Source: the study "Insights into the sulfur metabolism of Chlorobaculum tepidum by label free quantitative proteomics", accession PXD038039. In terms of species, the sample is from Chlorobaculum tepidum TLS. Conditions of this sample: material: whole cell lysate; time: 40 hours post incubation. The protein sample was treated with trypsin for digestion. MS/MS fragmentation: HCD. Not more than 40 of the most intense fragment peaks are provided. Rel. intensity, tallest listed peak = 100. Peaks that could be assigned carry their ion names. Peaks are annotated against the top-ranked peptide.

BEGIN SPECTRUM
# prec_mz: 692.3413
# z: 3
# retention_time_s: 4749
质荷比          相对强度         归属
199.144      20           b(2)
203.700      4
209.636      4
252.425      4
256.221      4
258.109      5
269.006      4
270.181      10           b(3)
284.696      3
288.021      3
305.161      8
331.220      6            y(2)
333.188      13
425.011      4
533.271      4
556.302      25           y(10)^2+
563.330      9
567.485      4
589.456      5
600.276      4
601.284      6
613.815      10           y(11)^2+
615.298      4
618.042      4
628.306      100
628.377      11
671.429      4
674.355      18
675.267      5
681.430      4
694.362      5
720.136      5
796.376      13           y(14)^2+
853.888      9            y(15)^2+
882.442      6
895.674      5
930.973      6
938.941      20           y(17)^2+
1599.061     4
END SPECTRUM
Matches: {"VVAVDSYDDAPAQQVADRR": "fairly confident"}
PTMs: none; Formula: C87H139N27O32; Monoisotopic mass: 2074.0079 Da; Bond coverage: 7 of 18; Protein's organism: Chlorobaculum tepidum; Order not fixed by the main ion series: S6-D8, A10-D17